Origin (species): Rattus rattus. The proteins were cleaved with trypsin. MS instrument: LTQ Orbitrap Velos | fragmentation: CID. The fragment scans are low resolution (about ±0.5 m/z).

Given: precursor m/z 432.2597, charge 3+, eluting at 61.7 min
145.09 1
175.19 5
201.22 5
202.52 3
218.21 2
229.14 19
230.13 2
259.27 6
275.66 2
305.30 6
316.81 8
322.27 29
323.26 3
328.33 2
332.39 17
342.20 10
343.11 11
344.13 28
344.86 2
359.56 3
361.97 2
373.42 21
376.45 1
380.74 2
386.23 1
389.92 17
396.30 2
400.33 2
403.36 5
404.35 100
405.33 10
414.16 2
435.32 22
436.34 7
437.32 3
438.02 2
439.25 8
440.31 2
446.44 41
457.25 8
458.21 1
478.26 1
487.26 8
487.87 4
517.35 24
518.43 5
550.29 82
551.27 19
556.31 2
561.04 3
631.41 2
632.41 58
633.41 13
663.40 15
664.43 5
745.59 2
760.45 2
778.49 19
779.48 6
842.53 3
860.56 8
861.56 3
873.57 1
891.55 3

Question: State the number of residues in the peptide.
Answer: The peptide has 8 residues.

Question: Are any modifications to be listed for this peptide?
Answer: Yes. Present: an iTRAQ 8-plex tag on the N-terminus.

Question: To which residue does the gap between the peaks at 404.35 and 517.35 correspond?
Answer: Measured gap 113.00 versus residue mass 113.08: a match to leucine or isoleucine (L/I).

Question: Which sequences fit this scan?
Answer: (itraq8)-VLDLDLFR [0.99]

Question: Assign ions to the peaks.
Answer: 175.19 -> y1; 305.30 -> y2-NH3; 322.27 -> y2; 332.39 -> y5^2+; 373.42 -> b4^2+; 389.92 -> y6^2+; 404.35 -> b1; 405.33 -> b1 iso1; 435.32 -> y3; 436.34 -> y3 iso1; 446.44 -> y7^2+; 487.26 -> b6^2+; 517.35 -> b2; 518.43 -> b2 iso1; 550.29 -> y4; 551.27 -> y4 iso1; 561.04 -> b7^2+; 632.41 -> b3; 633.41 -> b3 iso1; 663.40 -> y5; 664.43 -> y5 iso1; 760.45 -> y6-H2O; 778.49 -> y6; 779.48 -> y6 iso1; 842.53 -> b5-H2O; 860.56 -> b5; 861.56 -> b5 iso1; 891.55 -> y7